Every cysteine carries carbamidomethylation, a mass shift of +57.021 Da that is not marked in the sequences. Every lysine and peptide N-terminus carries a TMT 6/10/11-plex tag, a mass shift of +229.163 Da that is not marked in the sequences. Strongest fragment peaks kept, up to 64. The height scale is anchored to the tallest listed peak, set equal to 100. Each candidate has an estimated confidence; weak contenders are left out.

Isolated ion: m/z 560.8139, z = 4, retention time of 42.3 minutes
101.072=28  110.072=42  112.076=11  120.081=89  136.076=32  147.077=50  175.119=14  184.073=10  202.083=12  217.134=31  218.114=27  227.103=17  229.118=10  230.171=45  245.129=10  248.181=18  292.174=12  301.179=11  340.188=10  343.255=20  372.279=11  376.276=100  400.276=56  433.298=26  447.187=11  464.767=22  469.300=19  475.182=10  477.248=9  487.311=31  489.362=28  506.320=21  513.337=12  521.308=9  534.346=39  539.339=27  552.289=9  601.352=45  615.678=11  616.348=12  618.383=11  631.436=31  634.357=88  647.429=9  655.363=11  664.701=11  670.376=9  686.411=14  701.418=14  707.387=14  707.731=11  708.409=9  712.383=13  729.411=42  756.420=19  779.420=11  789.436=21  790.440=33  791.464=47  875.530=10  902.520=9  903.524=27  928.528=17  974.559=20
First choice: GISNQPFPELHCAALK
Conf.: 0.98
Formula: C95[13C]8H164N24[15N]2O27S | Explained intensity: 59% | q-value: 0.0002 | Measured neutral mass: 2239.226 Da | Stretches of unproven order: G1-I2, P6-F7, P8-E9
Assignments: y1 (376.28) | y2 (489.36) | y4 (631.44) | y5 (791.46) | y6 (928.53) | y6++ (464.77) | y7++ (521.31) | y9++ (634.36) | y11++ (756.42) | b2 (400.28) | b3 (487.31) | b4 (601.35) | b5 (729.41) | b3-H2O (469.30) | b5-NH3 (712.38) | a2 (372.28) | a5 (701.42) | internal SN-H2O (184.07) | internal SN (202.08) | internal PF-CO (217.13) | internal PE (227.10) | internal PF (245.13) | internal PEL (340.19) | internal PELH (477.25) | imm. Q (101.07) | imm. H (110.07) | imm. F (120.08) | whole tag (230.17)

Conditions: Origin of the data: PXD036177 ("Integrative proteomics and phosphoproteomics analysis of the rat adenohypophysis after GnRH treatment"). This sample is of Rattus norvegicus origin. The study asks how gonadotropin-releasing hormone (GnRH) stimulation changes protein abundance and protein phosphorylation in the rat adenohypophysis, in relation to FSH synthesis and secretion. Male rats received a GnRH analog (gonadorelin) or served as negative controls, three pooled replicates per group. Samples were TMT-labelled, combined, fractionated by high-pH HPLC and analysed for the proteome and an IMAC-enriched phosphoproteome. Experimental condition: material: adenohypophysis; multiplexed conditions: negative control and GnRH (gonadorelin) treated. The protease here was trypsin. How were the spectra acquired? On Q Exactive HF, using HCD.